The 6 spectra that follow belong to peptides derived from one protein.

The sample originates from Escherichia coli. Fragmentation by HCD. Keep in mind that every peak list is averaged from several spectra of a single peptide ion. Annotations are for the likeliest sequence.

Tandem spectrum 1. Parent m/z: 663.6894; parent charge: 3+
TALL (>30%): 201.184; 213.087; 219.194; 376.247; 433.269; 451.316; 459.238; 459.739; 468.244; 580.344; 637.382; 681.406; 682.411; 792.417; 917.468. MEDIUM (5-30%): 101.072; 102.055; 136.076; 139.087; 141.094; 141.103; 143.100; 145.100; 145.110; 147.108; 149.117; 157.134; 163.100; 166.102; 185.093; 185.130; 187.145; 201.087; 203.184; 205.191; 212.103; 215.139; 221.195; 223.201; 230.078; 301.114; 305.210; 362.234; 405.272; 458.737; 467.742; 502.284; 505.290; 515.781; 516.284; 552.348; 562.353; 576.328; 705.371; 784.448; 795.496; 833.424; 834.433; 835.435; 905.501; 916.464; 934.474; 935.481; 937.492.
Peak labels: 451.316 (y1); 637.382 (y3); 784.448 (y4); 705.371 (y10++); 362.234 (b1); 433.269 (b2); 580.344 (b3); 792.417 (b5); 905.501 (b6); 562.353 (y2-H2O); 405.272 (a2); 552.348 (a3); 301.114 (internal AND); 102.055 (imm. E); 305.210 (intact tag)
Assignment: [iTRAQ8plex]-GAFPDIANDFGEK[iTRAQ8plex]
Certainty: 0.99
Close rivals: nothing close

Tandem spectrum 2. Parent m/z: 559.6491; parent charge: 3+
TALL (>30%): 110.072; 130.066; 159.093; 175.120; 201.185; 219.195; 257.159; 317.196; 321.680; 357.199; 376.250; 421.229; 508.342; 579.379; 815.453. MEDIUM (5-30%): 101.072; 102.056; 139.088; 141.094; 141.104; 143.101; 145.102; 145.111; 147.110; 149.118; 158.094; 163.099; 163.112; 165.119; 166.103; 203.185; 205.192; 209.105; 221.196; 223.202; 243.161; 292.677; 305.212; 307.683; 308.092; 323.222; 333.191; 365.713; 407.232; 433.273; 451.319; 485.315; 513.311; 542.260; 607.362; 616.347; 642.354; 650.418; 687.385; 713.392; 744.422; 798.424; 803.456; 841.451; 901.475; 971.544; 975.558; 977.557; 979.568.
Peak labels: 451.319 (y1); 508.342 (y2); 579.379 (y3); 650.418 (y4); 376.250 (b1); 513.311 (b2); 257.159 (b2++); 642.354 (b3); 321.680 (b3++); 713.392 (b4); 357.199 (b4++); 841.451 (b5); 421.229 (b5++); 317.196 (y4-NH3++); 485.315 (a2); 101.072 (imm. Q); 102.056 (imm. E); 110.072 (imm. H); 159.093 (imm. W); 305.212 (intact tag)
Assignment: [iTRAQ8plex]-AHEAQWAAGK[iTRAQ8plex]
Certainty: 0.99
Close rivals: nothing close

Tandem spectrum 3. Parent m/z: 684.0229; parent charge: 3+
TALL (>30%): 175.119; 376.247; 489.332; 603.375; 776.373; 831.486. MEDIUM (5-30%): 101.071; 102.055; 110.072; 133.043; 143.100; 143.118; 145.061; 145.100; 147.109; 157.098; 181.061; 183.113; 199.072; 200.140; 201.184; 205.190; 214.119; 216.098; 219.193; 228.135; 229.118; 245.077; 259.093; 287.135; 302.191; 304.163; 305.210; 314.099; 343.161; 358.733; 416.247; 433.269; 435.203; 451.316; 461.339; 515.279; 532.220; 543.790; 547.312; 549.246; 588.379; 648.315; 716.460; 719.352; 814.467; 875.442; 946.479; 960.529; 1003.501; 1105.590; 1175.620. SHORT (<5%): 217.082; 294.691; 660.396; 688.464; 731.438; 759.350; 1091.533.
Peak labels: 175.119 (y1); 304.163 (y2); 435.203 (y3); 549.246 (y4); 648.315 (y5); 719.352 (y6); 776.373 (y7); 875.442 (y8); 946.479 (y9); 1003.501 (y10); 376.247 (b1); 489.332 (b2); 603.375 (b3); 716.460 (b4); 831.486 (b5); 960.529 (b6); 1175.620 (b9); 287.135 (y2-NH3); 532.220 (y4-NH3); 759.350 (y7-NH3); 814.467 (b5-NH3); 461.339 (a2); 688.464 (a4); 145.061 (internal SG); 157.098 (internal VG); 199.072 (internal ES-H2O); 200.140 (internal IN-CO); 214.119 (internal VN); 216.098 (internal SGA); 217.082 (internal ES); 228.135 (internal IN); 229.118 (internal ID); 245.077 (internal DE); 343.161 (internal NID); 102.055 (imm. E); 305.210 (intact tag)
Assignment: [iTRAQ8plex]-AINIDESGAVGAVNMER
Certainty: 0.99
Close rivals: nothing close

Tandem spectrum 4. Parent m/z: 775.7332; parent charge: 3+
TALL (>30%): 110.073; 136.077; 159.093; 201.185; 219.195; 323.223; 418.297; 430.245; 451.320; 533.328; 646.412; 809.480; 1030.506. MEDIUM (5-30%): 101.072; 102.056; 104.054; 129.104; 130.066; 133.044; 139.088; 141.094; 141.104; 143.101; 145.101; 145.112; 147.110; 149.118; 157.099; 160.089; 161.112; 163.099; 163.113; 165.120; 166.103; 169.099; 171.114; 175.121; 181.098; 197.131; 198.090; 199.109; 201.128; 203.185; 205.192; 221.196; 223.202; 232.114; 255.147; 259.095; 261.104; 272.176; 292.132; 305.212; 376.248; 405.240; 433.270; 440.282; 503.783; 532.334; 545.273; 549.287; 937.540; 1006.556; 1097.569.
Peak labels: 175.121 (y1); 272.176 (y2); 430.245 (y4); 545.273 (y5); 1030.506 (y9); 418.297 (b1); 533.328 (b2); 646.412 (b3); 809.480 (b4); 937.540 (b5); 1097.569 (b6); 255.147 (y2-NH3); 101.072 (imm. Q); 133.044 (imm. C(cam)); 136.077 (imm. Y); 159.093 (imm. W); 305.212 (intact tag)
Assignment: [iTRAQ8plex]-IDLYQC[Carbamidomethyl]VVPTTWN[Deamidated]ASPR
Certainty: 0.99
Close rivals: nothing close

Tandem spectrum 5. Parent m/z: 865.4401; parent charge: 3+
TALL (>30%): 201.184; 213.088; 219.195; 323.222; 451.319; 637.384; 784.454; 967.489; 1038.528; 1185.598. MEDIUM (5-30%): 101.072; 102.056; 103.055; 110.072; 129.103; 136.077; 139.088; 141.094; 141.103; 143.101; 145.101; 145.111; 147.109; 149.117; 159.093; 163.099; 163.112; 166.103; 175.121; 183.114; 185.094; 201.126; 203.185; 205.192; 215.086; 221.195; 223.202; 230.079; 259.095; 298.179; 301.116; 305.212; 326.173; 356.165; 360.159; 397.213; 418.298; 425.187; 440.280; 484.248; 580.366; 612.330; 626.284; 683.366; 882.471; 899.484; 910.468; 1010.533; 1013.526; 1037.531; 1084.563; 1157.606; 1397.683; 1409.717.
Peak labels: 451.319 (y1); 580.366 (y2); 637.384 (y3); 784.454 (y4); 899.484 (y5); 1013.526 (y6); 1084.563 (y7); 1409.717 (y10); 910.468 (b5); 967.489 (b6); 1038.528 (b7); 1185.598 (b8); 1397.683 (b10); 882.471 (a5); 1010.533 (a7); 1157.606 (a8); 301.116 (internal AND); 326.173 (internal PDI); 360.159 (internal FPD); 397.213 (internal PDIA); 626.284 (internal PDIAND); 102.056 (imm. E); 136.077 (imm. Y); 305.212 (intact tag)
Assignment: [iTRAQ8plex]-C[Pyro-carbamidomethyl]VLSYGAFPDIANDFGEK[iTRAQ8plex]
Certainty: 0.99
Close rivals: nothing close

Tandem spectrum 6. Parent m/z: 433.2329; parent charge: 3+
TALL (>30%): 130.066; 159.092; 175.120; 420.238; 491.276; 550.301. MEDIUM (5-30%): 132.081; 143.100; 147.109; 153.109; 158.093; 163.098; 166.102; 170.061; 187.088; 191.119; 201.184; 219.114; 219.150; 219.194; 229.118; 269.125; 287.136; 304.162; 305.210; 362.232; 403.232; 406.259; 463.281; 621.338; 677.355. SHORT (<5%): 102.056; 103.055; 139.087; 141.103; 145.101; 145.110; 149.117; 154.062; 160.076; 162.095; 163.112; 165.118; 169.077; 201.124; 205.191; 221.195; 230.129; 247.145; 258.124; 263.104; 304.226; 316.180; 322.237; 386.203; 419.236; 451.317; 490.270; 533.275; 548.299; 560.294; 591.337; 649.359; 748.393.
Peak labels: 175.120 (y1); 304.162 (y2); 403.232 (y3); 550.301 (y4); 621.338 (y5); 420.238 (b1); 491.276 (b2); 677.355 (b3); 748.393 (b4); 158.093 (y1-NH3); 287.136 (y2-NH3); 386.203 (y3-NH3); 533.275 (y4-NH3); 463.281 (a2); 649.359 (a3); 191.119 (internal AF-CO); 201.124 (internal VE-CO); 219.114 (internal AF); 219.150 (internal FV-CO); 229.118 (internal VE); 230.129 (internal AW-CO); 247.145 (internal FV); 258.124 (internal AW); 102.056 (imm. E); 159.092 (imm. W); 305.210 (intact tag)
Assignment: [iTRAQ8plex]-DAWAFVER
Certainty: 0.99
Close rivals: nothing close

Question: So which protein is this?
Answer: Hydrogenase-1 large chain (hyaB, P0ACD8).

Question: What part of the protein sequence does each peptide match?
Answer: DAWAFVER (67-74), AINIDESGAVGAVNMER (240-256), CVLSYGAFPDIANDFGEK (300-317), GAFPDIANDFGEK (305-317), AHEAQWAAGK (456-465), IDLYQCVVPTTWNASPR (523-539).

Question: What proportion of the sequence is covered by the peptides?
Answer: Of 597 residues, they cover 70 (12%).